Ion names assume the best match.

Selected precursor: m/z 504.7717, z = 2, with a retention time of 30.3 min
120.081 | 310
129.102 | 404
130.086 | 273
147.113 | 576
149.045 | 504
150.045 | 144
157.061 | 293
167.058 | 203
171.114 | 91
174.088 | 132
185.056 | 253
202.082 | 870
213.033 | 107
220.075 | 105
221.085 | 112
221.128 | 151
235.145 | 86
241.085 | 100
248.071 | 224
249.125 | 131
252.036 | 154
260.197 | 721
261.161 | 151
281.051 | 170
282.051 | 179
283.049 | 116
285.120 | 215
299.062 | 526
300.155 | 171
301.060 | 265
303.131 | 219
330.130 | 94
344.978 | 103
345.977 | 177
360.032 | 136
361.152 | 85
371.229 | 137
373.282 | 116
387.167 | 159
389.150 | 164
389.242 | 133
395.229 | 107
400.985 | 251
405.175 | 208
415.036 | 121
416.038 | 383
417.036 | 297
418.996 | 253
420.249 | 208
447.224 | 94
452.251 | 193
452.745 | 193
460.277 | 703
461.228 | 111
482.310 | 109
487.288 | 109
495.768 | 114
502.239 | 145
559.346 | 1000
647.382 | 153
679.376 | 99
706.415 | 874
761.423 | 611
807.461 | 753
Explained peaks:
y5 559.346
y6 706.415
b2 202.082
y7 807.461
y2 260.197
y4 460.277
y1 147.113
y1-H2O 129.102
immonium F 120.081
y1-NH3 130.086
b2-NH3 185.056
b3 303.131
b3-H2O 285.120
y8-NH3++ 452.745
y8-H2O++ 452.251
internal VAE 300.155
internal TF-CO 221.128
y3-H2O 371.229
y3 389.242
a2 174.088
internal TF 249.125
p-H2O++ 495.768
y7-H2O++ 395.229
internal FVAE 447.224
internal VA 171.114
Proposed peptide: SNTFVAELK (very high, 99%)
Monoisotopic mass: 1007.5288 Da; Mass error: +0.1 ppm; Matched intensity: 54%; Precursor neutral mass: 1007.529 Da; Order not shown by the fragments: S1-N2

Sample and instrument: Proteolysis was carried out with trypsin. Fragment spectra were generated by HCD and measured on LTQ Orbitrap Elite.